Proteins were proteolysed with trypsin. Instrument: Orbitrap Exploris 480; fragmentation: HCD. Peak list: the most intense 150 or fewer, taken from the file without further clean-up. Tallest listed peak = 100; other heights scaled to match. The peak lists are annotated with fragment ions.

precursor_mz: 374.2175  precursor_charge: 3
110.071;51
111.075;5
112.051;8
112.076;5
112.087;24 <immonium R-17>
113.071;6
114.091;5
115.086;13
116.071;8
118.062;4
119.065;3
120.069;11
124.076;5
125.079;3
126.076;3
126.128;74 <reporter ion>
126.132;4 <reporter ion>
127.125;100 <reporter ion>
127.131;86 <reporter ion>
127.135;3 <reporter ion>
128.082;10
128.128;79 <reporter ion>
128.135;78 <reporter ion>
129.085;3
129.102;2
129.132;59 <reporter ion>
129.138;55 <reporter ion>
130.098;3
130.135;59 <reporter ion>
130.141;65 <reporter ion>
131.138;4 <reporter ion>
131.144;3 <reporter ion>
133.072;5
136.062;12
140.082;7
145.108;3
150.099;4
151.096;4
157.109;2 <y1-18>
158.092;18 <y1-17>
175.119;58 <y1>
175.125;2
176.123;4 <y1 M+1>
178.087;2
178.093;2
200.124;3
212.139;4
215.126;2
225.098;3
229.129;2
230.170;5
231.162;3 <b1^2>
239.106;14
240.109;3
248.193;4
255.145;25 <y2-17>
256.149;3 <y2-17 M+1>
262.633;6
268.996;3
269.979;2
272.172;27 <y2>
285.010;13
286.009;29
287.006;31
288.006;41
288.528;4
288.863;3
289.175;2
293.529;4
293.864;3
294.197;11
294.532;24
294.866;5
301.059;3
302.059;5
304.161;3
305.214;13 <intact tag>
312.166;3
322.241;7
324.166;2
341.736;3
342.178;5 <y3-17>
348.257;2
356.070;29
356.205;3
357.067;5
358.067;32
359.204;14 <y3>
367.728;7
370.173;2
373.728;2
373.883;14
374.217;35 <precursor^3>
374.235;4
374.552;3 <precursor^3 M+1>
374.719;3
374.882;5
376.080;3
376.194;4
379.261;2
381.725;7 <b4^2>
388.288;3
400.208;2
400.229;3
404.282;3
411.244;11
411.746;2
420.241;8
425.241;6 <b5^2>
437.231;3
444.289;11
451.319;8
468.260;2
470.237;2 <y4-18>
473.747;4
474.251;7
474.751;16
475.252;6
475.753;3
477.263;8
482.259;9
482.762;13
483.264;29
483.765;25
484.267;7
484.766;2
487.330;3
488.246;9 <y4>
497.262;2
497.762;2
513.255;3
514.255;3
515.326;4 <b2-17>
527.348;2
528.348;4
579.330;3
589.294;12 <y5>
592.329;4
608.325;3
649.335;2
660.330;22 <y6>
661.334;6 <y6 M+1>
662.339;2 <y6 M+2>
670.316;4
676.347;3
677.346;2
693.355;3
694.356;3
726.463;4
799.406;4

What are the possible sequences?
(+304.21)-RATESPR
Confidence in the match: very high, 99%